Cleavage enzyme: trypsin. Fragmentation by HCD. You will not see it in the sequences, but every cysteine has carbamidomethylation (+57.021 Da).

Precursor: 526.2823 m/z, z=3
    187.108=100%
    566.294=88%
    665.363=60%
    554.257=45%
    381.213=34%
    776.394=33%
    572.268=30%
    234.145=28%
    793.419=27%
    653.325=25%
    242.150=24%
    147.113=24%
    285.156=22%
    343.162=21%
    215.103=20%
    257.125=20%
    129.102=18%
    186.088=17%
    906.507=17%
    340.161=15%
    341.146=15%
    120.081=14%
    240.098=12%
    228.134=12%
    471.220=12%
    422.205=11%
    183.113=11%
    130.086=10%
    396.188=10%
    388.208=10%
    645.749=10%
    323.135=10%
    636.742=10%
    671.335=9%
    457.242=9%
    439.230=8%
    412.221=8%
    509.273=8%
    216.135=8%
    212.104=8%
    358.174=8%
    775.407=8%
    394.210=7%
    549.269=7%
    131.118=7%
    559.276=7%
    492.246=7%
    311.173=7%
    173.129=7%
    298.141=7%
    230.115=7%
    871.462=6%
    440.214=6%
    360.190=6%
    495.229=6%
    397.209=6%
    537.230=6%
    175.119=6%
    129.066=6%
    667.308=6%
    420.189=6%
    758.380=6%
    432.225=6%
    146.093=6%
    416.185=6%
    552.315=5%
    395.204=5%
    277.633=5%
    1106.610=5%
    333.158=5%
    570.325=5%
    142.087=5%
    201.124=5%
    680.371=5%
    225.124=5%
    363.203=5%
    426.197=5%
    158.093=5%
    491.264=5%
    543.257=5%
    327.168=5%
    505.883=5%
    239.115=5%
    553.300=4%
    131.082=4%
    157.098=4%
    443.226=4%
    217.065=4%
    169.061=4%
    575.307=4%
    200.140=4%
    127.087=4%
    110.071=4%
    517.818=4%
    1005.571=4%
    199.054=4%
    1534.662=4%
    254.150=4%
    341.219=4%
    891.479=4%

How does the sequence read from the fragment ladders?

Taking the precursor at m/z 526.2823 with its charge of 3+, we get a neutral mass of 1575.825 Da.

Reading from the C-terminal end, the y series starts at water plus a proton (19.018):
y1 147.113: +128.095 = K
y2 234.145: +87.032 = S
y3 381.213: +147.068 = F
y4 509.273: +128.060 = Q
y5 566.294: +57.021 = G
y6 665.363: +99.069 = V
y7 793.419: +128.056 = Q
y8 906.507: +113.088 = L/I
y9 1005.571: +99.064 = V
From the end of the y ladder to the whole peptide (MH+): 571.26 = an unread stretch

b series, read from the N-terminus, beginning at a proton (1.007):
b2 215.103: +214.096 = a gap that may be D + V (this step gives no order)
b3 343.162: +128.059 = Q
b4 471.220: +128.058 = Q
b5 572.268: +101.048 = T
b6 671.335: +99.067 = V

These singly charged ions give only part of the sequence: [214.096]QQTVLQVGQFSK. L stands for leucine or isoleucine, which have the same mass.

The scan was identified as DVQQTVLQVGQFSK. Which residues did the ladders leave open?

214.096 = DV (calculated 214.095)
Whole peptide: calculated 1575.826 Da, measured 1575.825.

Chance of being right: 0.99
Fragment matches: 147.113 y1+, 234.145 y2+, 381.213 y3+, 509.273 y4+, 566.294 y5+, 665.363 y6+, 793.419 y7+, 397.209 y7++, 906.507 y8+, 1005.571 y9+, 215.103 b2+, 343.162 b3+, 471.220 b4+, 572.268 b5+, 671.335 b6+, 129.102 y1-H2O+, 130.086 y1-NH3+, 216.135 y2-H2O+, 363.203 y3-H2O+, 491.264 y4-H2O+, 492.246 y4-NH3+, 549.269 y5-NH3+, 775.407 y7-H2O+, 776.394 y7-NH3+, 388.208 y7-H2O++, 554.257 b5-H2O+, 653.325 b6-H2O+, 187.108 a2+, 443.226 a4+, 157.098 int(VG), 158.093 int(GQ-CO), 173.129 int(TV-CO), 183.113 int(TV-H2O), 186.088 int(GQ), 200.140 int(VQ-CO), 201.124 int(TV), 212.104 int(QT-H2O), 228.134 int(VQ), 230.115 int(QT), 242.150 int(LQ), 257.125 int(QQ), 285.156 int(QVG), 333.158 int(GQF), 340.161 int(QQT-H2O), 341.219 int(VLQ), 358.174 int(QQT), 420.189 int(GQFS), 432.225 int(VGQF), 457.242 int(VQQT), 120.081 Imm-F